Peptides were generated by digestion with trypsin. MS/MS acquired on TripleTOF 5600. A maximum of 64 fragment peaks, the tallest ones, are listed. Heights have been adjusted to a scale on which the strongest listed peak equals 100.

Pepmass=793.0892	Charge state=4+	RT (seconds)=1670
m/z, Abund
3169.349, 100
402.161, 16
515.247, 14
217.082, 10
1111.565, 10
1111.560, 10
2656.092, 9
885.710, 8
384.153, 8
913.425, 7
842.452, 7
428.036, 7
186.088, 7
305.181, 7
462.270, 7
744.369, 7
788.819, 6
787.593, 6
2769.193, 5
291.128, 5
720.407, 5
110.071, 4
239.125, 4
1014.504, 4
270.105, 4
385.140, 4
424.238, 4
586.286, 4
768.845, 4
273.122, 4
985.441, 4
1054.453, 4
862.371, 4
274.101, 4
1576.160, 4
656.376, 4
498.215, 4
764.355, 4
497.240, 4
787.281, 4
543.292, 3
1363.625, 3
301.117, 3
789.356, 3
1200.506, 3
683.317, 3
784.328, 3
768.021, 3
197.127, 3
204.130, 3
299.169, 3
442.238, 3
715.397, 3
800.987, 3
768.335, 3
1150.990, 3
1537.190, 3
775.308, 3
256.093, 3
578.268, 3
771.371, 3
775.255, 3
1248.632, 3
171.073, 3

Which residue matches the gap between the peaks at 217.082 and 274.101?
The gap comes to 57.019. The residue that fits is glycine (G), residue mass 57.021.

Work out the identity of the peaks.
305.181 is y3; 442.238 is y4; 543.292 is y5; 656.376 is y6; 842.452 is y7; 1014.504 is y9; 1111.560 is y10; 1248.632 is y11; 1363.625 is y12; 913.425 is y16 2+; 1054.453 is y18 2+; 885.710 is y24 3+; 217.082 is b2; 274.101 is b3; 402.161 is b4; 515.247 is b5; 586.286 is b6; 771.371 is b8; 424.238 is y4-H2O; 1150.990 is y21-H3PO4 2+; 256.093 is b3-H2O; 384.153 is b4-H2O; 385.140 is b4-NH3; 497.240 is b5-H2O; 498.215 is b5-NH3; 788.819 is prec-NH3 4+; 3169.349 is prec; 301.117 is int. DGQ; 110.071 is imm(H)

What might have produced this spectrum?
TDGQIANAGSM[Oxidation]S[Phospho]DPEHVDHPGDWLTHTGK (85%); else TDGQIANAGS[Phospho]M[Oxidation]SDPEHVDHPGDWLTHTGK (10%)
Too few site-determining ions to place the modification firmly.

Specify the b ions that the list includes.
b2, b3, b4, b5, b6 and b8.

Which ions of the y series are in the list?
y3, y4, y5, y6, y7, y9, y10, y11, y12, y16, y18 and y24.

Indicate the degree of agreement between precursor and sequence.
Calc. m/z 793.0884, error +1.0 ppm.

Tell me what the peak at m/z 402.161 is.
Ion b4 is the peak at m/z 402.161: the first 4 residues (TDGQ), charge 1+.